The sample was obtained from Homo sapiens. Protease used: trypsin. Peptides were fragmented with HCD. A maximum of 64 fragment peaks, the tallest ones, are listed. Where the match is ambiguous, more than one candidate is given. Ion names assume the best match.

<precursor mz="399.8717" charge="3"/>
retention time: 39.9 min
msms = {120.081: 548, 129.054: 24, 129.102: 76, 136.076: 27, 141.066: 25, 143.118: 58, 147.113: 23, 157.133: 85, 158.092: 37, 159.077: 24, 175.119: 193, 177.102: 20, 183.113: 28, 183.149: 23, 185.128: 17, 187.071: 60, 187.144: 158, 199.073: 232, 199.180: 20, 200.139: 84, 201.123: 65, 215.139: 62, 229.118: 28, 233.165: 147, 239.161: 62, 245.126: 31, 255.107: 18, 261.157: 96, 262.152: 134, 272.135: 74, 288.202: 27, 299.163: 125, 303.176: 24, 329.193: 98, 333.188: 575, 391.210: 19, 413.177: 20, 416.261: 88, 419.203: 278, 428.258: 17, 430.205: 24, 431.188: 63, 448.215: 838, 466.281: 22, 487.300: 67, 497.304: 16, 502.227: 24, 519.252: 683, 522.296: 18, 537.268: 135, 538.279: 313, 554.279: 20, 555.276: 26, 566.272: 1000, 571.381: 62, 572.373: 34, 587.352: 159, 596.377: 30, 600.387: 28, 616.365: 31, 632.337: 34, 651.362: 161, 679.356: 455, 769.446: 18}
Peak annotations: y1 at 175.119, y2 at 262.152, y3 at 333.188, y4 at 448.215, y5 at 519.252, y6 at 632.337, b2 at 272.135, b3 at 419.203, b4 at 566.272, b5 at 679.356, y1-NH3 at 158.092, y2-NH3 at 245.126, y4-H2O at 430.205, y4-NH3 at 431.188, y5-NH3 at 502.227, b2-NH3 at 255.107, a3 at 391.210, a4 at 538.279, a5 at 651.362, AS-H2O internal at 141.066, LA-CO internal at 157.133, AS internal at 159.077, LA internal at 185.128, AN(deam) internal at 187.071, FL-CO internal at 233.165, FL internal at 261.157, Imm-F at 120.081
Possible peptides:
- RDFFLAN(deam)ASR - 0.99
Mods: deamidation on N7; Molecular formula: C53H80N16O16; Theoretical neutral mass: 1196.5938 Da; Precursor error: -0.5 ppm; Cleavages seen: 8 of 9; Protein's organism: Homo sapiens; Measured neutral mass: 1196.593 Da; Order not fixed by the main ion series: R1-D2